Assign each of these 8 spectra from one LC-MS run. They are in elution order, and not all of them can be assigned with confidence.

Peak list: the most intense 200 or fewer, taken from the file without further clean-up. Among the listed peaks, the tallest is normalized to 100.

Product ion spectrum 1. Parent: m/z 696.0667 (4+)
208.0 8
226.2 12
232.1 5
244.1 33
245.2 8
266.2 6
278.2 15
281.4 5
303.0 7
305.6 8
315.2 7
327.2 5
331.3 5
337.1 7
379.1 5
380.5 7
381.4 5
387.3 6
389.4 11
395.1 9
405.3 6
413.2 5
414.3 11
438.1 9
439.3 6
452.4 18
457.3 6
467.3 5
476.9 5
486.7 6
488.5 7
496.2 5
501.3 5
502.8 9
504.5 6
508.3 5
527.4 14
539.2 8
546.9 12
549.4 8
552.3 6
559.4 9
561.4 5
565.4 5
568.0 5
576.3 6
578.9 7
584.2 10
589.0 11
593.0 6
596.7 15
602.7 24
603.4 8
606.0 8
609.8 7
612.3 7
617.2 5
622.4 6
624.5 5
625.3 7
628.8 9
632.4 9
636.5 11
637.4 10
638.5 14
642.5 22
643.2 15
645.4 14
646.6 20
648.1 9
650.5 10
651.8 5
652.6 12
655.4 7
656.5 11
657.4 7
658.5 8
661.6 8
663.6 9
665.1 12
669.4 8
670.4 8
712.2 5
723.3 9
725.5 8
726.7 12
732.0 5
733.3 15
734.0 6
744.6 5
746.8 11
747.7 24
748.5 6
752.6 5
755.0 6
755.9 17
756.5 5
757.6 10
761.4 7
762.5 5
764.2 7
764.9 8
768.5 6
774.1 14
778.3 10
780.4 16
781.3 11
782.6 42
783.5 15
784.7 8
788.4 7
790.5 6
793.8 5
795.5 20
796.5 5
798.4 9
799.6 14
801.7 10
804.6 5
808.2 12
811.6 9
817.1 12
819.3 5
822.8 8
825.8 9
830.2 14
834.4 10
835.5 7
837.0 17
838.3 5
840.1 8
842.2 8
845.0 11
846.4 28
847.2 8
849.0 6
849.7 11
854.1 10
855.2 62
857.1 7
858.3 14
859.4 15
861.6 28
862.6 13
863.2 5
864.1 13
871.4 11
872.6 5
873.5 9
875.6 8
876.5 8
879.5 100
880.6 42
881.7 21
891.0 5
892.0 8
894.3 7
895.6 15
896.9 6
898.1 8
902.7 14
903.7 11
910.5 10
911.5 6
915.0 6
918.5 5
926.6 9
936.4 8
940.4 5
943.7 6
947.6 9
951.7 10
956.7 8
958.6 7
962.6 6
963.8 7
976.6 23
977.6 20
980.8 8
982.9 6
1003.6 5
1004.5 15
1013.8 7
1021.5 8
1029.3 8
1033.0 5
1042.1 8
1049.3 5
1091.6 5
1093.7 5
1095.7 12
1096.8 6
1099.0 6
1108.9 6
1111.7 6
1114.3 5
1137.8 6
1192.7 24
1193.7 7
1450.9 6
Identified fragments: no assignments
Assignment: unassigned
Precursor neutral mass: 2780.238 Da

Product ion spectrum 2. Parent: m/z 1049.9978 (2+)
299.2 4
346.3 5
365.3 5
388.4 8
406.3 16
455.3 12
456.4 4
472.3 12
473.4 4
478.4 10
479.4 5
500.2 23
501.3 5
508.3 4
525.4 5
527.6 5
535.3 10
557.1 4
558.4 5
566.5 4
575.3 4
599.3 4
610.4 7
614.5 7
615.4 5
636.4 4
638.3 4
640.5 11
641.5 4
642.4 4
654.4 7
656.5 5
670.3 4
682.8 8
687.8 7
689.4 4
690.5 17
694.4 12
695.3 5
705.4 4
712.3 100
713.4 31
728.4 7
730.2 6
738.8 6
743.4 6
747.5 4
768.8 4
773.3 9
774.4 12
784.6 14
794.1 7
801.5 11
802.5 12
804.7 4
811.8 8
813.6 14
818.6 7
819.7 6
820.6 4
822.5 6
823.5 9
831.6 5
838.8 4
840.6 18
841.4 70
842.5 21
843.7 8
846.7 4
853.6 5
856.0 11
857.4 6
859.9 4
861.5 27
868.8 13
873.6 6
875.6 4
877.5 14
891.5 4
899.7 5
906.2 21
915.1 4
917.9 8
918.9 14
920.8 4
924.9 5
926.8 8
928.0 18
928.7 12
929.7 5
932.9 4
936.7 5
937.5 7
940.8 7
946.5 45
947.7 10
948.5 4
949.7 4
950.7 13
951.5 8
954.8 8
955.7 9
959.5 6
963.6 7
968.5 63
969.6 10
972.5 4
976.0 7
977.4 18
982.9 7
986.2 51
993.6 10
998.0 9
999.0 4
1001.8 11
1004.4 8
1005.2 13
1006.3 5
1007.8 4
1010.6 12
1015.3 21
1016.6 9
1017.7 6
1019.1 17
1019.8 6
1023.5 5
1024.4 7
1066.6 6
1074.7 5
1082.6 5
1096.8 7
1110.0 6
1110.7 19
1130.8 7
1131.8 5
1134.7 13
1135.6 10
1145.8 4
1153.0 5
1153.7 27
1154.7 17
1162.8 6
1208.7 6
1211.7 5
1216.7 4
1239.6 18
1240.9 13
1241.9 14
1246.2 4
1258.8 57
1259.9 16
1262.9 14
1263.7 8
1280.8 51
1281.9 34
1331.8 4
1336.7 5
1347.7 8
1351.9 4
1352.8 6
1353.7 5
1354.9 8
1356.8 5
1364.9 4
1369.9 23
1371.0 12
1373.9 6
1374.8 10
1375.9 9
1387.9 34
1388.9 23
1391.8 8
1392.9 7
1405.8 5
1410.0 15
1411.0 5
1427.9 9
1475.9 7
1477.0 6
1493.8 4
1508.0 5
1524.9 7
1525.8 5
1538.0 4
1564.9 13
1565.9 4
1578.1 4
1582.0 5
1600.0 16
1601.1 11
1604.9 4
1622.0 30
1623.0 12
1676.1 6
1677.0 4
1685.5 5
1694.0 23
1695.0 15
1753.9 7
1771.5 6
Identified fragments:
406.3 → y4
535.3 → y5 +E
946.5 → y9
1074.7 → y10 +K
1258.8 → y12 +PS
1387.9 → y13 +E
1524.9 → y14 +D[Cation:Na]
1622.0 → y15 +P
868.8 → y16²⁺ +N
993.6 → y18²⁺ +SY
478.4 → b4
712.3 → b6 +PD[Cation:Na]
841.4 → b7 +E
1153.7 → b10 +PSK
1564.9 → b14
1694.0 → b15 +E
388.4 → y4-H2O
831.6 → y8-H2O
928.7 → y9-H2O
1369.9 → y13-H2O
1604.9 → y15-NH3
346.3 → b3-H2O
558.4 → b5-NH3
694.4 → b6-H2O
823.5 → b7-H2O
695.3 → b6-H2O 13C
713.4 → b6 13C
842.5 → b7 13C
929.7 → y9-H2O 13C
947.7 → y9 13C
1154.7 → b10 13C
1259.9 → y12 13C
1371.0 → y13-H2O 13C
1388.9 → y13 13C
1525.8 → y14 13C
1565.9 → b14 13C
1623.0 → y15 13C
1695.0 → b15 13C
Assignment: ISYNPDEPSKPSNIESATK, carrying a sodium ion in place of a proton (+21.982 Da) at an undetermined site
Conf.: 90%
Precursor neutral mass: 2097.981 Da

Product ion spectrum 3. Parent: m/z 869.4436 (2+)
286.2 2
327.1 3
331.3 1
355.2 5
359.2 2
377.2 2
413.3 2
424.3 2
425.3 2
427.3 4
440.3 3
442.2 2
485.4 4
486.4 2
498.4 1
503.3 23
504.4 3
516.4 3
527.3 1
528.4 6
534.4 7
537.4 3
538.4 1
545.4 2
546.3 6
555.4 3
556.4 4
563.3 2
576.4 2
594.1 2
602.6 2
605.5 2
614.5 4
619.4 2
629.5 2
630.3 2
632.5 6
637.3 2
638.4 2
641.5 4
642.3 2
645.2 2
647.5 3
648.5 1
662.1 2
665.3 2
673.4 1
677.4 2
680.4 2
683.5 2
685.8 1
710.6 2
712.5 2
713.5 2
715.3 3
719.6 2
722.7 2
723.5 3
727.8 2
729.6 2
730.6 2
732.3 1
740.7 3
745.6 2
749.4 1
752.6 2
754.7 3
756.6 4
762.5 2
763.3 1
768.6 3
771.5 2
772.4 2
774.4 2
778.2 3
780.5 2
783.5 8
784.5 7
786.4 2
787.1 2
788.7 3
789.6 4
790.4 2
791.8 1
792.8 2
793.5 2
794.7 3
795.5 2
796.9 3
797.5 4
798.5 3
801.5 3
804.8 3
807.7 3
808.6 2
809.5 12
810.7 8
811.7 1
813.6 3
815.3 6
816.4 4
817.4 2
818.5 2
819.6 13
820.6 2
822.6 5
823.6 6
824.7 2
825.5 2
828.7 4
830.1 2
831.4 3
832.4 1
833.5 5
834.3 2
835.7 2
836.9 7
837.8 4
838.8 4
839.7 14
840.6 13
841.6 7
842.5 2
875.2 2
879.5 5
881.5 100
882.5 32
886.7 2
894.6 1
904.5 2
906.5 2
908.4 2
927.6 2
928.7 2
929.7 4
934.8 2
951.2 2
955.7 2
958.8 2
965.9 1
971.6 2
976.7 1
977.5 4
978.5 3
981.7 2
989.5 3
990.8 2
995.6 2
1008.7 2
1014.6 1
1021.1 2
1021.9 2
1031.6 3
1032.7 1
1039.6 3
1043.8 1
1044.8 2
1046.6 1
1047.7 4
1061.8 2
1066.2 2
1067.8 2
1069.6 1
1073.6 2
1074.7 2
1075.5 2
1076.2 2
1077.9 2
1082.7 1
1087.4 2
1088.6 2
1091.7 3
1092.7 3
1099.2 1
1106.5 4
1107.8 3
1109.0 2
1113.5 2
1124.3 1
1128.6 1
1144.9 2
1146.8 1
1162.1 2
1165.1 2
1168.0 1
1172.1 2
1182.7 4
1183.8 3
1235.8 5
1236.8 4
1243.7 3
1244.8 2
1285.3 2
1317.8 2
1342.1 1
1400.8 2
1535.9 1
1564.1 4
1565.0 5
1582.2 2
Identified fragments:
503.3 → y4
632.5 → y5 +E
1091.7 → y9
534.4 → b4
647.5 → b5 +L
881.5 → b7 +PD[Cation:Na]
1106.5 → b9 +PQ
485.4 → y4-H2O
614.5 → y5-H2O
839.7 → y7-H2O
977.5 → y8-NH3
516.4 → b4-H2O
629.5 → b5-H2O
486.4 → y4-H2O 13C
504.4 → y4 13C
648.5 → b5 13C
882.5 → b7 13C
Assignment: LYKELPDPQESIQR with a sodium ion in place of a proton (+21.982 Da); the site is not settled
Conf.: 90%
Precursor neutral mass: 1736.873 Da

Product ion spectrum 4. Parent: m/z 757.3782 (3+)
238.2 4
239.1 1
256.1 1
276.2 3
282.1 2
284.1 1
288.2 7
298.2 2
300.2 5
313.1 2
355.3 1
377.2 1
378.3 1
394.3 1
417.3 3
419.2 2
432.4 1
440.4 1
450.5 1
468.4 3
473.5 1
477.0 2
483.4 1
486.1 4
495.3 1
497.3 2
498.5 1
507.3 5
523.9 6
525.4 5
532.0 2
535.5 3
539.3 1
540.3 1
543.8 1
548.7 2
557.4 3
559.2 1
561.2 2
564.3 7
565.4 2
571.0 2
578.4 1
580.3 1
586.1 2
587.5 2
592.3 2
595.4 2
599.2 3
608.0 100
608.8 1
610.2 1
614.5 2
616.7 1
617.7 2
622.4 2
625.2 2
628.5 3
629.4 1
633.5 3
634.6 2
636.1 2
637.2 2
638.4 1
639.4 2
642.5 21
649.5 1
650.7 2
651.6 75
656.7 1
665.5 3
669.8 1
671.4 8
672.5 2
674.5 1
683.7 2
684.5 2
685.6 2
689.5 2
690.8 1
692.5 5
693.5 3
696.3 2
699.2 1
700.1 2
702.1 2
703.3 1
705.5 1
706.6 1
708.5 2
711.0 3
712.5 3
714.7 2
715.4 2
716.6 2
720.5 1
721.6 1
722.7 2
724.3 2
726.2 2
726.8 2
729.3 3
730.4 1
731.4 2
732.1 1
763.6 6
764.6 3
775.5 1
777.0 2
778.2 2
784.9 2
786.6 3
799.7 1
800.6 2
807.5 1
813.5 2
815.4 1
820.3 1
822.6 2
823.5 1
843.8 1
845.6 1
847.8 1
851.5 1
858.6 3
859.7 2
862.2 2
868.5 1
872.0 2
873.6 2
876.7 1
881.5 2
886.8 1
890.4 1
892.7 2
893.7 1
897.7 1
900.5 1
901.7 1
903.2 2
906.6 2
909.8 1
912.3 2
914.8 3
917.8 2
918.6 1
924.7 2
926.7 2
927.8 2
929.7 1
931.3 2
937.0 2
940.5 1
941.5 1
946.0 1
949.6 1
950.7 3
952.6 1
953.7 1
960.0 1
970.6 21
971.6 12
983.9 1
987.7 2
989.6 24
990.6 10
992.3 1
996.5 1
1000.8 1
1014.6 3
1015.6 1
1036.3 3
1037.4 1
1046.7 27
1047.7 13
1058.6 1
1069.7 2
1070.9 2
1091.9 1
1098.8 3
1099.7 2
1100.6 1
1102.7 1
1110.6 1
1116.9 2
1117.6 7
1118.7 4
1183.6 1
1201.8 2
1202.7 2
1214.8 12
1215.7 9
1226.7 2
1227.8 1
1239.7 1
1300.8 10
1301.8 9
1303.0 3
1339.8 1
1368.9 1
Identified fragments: no assignments
Assignment: unidentified
Precursor neutral mass: 2269.113 Da

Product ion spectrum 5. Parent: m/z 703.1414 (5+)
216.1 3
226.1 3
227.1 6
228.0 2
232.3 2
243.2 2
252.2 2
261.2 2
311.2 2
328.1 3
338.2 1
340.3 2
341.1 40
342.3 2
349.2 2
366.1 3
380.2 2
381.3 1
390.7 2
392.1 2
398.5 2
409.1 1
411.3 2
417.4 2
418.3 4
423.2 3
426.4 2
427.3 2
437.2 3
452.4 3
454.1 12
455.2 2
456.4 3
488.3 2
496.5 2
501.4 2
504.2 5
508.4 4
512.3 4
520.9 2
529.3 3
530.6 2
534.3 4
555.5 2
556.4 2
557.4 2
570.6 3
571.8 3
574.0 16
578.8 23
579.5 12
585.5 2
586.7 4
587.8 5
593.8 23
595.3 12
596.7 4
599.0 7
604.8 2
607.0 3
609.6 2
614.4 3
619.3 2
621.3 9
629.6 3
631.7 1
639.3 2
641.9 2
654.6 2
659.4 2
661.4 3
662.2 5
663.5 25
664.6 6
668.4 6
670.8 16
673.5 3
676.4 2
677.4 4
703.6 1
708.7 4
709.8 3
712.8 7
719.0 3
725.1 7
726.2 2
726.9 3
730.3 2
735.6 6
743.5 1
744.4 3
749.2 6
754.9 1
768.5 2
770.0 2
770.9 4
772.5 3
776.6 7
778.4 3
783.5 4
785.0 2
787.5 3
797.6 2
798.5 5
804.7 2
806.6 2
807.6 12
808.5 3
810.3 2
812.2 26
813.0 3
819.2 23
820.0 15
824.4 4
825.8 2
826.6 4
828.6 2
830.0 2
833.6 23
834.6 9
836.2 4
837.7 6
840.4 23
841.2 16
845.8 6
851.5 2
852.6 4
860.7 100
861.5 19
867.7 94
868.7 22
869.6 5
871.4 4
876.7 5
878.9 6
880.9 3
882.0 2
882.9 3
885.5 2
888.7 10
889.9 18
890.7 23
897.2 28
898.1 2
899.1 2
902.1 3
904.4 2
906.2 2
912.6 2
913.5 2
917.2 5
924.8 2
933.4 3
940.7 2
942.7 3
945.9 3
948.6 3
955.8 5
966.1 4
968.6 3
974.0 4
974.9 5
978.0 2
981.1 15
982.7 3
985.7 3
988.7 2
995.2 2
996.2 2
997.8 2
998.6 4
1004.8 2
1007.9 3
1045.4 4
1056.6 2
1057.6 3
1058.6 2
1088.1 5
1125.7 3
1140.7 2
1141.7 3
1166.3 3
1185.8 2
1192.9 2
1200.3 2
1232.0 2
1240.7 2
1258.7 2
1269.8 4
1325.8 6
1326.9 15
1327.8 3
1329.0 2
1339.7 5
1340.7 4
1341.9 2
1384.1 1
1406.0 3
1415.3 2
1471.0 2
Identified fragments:
663.5 → y5
778.4 → y6 +D
454.1 → y7²⁺ +E
812.2 → y14²⁺
860.7 → y15²⁺ +P
574.0 → y15³⁺
1339.7 → b12
840.4 → b15²⁺ +PEN
897.2 → b16²⁺ +L
664.6 → y5 13C
1340.7 → b12 13C
Assignment: SHC[Carbamidomethyl]IAE[Methyl]VDKDAVPENLPPLTADFAEDKEVC[Carbamidomethyl]K
Conf.: 5%
Next best: SHC[Carbamidomethyl]IAEVDKD[Methyl]AVPENLPPLTADFAEDKEVC[Carbamidomethyl]K, probability 5%; SHC[Carbamidomethyl]IAEVD[Methyl]KDAVPENLPPLTADFAEDKEVC[Carbamidomethyl]K, probability 5%; SHC[Carbamidomethyl]IAEVDK[Methyl]DAVPENLPPLTADFAEDKEVC[Carbamidomethyl]K, probability 5%
Precursor neutral mass: 3510.671 Da

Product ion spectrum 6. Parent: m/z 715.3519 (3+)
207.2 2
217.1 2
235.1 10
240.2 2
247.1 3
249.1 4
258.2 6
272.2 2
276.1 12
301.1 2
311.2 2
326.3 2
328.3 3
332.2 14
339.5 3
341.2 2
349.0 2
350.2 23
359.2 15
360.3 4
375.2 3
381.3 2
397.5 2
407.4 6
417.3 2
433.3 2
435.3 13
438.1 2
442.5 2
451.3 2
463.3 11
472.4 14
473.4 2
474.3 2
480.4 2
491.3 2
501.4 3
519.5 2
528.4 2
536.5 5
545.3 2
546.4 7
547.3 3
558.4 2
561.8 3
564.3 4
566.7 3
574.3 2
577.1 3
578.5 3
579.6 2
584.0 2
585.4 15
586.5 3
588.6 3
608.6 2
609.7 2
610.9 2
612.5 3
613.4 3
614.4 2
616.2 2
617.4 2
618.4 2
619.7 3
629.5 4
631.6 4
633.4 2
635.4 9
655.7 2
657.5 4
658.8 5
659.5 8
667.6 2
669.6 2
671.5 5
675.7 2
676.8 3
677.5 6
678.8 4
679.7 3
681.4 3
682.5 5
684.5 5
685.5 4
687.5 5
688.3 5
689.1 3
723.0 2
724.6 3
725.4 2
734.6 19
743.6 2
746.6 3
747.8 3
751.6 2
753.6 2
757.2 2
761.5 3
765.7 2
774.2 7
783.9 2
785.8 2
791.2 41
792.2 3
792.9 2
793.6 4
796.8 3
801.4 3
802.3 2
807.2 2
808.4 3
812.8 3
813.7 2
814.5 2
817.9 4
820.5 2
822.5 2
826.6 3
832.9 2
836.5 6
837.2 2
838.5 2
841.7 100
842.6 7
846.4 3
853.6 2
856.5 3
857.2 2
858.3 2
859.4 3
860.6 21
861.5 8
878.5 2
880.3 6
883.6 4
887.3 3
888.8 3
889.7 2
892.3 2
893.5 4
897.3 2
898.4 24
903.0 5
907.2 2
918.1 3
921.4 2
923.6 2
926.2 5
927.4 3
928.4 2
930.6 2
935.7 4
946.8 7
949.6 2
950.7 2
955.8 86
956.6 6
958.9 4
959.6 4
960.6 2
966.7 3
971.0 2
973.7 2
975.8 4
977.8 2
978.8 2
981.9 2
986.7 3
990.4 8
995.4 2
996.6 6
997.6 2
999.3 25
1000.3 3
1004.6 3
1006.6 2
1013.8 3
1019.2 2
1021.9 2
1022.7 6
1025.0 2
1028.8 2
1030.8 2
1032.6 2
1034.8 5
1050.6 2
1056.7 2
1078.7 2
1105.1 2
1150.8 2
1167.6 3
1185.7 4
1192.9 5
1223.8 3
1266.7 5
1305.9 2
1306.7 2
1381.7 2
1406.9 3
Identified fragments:
276.1 → y2 +EK
635.4 → y5 +PFD
860.6 → y7 +PK
959.6 → y8 +V
734.6 → y12²⁺
791.2 → y13²⁺ +L
841.7 → y14²⁺ +T
898.4 → y15²⁺ +L
955.8 → y16²⁺ +D
235.1 → b2 +FS
350.2 → b3 +D
463.3 → b4 +L
564.3 → b5 +T
1381.7 → b12
332.2 → b3-H2O
435.3 → a4
999.3 → y17²⁺ or b17²⁺
861.5 → y7 13C
960.6 → y8 13C
Assignment: FSDLTLDETYVPKPFDEK
Conf.: 99%
Chemical formula: C99H146N20O33; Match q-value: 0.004; Precursor neutral mass: 2143.034 Da; Order not shown by the fragments: F1-S2, D7-Y10, P14-D16, E17-K18

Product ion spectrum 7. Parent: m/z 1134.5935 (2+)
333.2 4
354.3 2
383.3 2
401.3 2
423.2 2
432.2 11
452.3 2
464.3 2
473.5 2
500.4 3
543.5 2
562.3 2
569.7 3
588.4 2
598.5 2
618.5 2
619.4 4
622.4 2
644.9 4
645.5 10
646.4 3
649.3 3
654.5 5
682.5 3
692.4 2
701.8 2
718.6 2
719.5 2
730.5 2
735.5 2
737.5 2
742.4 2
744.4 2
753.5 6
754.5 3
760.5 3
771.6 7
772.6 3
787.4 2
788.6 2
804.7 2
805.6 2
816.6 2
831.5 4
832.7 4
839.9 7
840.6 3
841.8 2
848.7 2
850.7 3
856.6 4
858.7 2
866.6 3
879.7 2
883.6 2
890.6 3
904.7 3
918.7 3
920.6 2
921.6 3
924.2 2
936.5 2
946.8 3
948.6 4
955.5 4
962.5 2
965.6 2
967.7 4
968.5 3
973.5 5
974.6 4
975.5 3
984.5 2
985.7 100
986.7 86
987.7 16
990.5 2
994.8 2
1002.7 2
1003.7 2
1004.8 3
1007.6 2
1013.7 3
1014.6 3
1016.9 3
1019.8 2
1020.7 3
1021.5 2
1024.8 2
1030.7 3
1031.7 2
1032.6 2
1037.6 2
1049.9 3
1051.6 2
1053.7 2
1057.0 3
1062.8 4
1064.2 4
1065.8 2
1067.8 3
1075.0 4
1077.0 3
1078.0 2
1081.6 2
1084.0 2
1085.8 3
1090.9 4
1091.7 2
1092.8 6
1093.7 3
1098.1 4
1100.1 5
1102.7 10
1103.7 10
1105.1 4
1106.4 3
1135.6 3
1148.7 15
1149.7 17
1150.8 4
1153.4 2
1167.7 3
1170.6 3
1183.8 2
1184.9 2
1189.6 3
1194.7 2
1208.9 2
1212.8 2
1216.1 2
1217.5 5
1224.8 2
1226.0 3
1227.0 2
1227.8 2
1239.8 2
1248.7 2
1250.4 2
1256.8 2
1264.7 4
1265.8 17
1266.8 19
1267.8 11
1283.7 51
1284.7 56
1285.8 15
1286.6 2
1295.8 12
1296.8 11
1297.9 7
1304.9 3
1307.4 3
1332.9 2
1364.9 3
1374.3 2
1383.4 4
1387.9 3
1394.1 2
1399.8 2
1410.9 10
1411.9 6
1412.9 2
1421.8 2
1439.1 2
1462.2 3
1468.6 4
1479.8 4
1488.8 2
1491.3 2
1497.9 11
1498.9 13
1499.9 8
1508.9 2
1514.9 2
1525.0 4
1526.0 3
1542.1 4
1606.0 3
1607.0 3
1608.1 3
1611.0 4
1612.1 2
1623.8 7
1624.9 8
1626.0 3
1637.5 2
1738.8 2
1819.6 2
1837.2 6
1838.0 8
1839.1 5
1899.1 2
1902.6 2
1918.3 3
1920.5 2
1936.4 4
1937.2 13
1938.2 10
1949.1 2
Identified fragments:
645.5 → y5
831.5 → y7 +SV
985.7 → y9 +PG
1148.7 → y10 +Y
1295.8 → y11 +F
1410.9 → y12 +D
1497.9 → y13 +S
1611.0 → y14 +I
771.6 → b7
858.7 → b8 +S
1283.7 → b11 +DFY
1525.0 → b14 +PGS
967.7 → y9-H2O
1479.8 → y13-H2O
753.5 → b7-H2O
840.6 → b8-H2O
955.5 → b9-H2O
1102.7 → b10-H2O
1265.8 → b11-H2O
646.4 → y5 13C
754.5 → b7-H2O 13C
772.6 → b7 13C
1296.8 → y11 13C
1411.9 → y12 13C
1526.0 → b14 13C
1612.1 → y14 13C
Assignment: ATVVC[Propionamide]LISDFYPGSVNVVWK
Conf.: 70%
Precursor neutral mass: 2267.172 Da

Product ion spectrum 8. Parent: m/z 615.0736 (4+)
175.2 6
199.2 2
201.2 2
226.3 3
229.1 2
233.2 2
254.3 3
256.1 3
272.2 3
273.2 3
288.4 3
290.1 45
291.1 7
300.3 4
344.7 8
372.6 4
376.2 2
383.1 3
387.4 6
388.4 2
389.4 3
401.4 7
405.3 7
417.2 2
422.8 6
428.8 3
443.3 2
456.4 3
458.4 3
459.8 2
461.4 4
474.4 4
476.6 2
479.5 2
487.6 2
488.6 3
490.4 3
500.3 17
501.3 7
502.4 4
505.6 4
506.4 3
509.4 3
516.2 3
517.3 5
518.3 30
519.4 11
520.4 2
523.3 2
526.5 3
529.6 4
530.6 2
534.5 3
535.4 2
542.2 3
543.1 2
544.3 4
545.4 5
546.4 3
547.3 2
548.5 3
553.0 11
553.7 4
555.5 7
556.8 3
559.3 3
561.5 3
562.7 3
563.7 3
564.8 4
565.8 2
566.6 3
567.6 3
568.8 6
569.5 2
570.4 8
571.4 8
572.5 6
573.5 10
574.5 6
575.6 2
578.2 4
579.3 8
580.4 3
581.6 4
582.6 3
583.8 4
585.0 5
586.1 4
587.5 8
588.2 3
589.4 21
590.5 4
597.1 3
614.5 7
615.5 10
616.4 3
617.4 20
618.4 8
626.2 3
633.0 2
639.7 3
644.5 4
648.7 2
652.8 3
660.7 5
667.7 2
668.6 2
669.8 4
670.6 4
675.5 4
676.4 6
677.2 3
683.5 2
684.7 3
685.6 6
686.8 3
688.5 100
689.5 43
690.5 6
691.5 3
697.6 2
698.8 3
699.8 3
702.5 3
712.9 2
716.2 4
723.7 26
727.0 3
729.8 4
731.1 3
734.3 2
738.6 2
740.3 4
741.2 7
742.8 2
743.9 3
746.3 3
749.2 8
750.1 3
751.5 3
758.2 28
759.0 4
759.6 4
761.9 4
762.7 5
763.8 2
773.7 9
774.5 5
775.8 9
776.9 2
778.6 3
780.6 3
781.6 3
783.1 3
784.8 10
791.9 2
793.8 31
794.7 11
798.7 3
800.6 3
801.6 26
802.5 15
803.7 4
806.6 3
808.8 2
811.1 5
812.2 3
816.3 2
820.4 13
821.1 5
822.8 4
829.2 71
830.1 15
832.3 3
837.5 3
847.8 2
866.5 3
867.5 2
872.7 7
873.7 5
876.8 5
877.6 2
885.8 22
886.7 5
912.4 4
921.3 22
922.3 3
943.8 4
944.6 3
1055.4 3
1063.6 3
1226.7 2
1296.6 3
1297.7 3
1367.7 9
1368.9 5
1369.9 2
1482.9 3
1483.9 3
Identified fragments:
175.2 → y1 +R
290.1 → y2 +D
758.2 → y13²⁺
793.8 → y14²⁺ +A
829.2 → y15²⁺ +A
553.0 → y15³⁺
885.8 → y16²⁺ +I
921.3 → y17²⁺ +A
254.3 → b2 +RP
518.3 → b4 +YT
617.4 → b5 +V
688.5 → b6 +A
344.7 → b6²⁺
801.6 → b7 +I
723.7 → b20³⁺
749.2 → y13-H2O²⁺
500.3 → b4-H2O
589.4 → b11²⁺ or a5
519.4 → b4 13C
618.4 → b5 13C
689.5 → b6 13C
802.5 → b7 13C
Assignment: RPYTVAIAAYALALLGKLEDDR and a calcium ion in place of two protons (+37.947 Da), position not fixed by the fragments
Conf.: 90%
Precursor neutral mass: 2456.265 Da

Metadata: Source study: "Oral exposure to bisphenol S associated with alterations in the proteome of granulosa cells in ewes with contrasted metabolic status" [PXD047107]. This sample is of Ovis aries origin. The study examines how chronic oral bisphenol S exposure (0 or 50 µg/kg/day) affects the granulosa cell proteome of ewes on restricted or well-fed diets, in a 2x2 design with 4 pooled biological replicates per group. Cleaved with trypsin. Analysis was carried out on LTQ Orbitrap Velos. Low-resolution MS/MS; allow 0.5 m/z on fragment masses.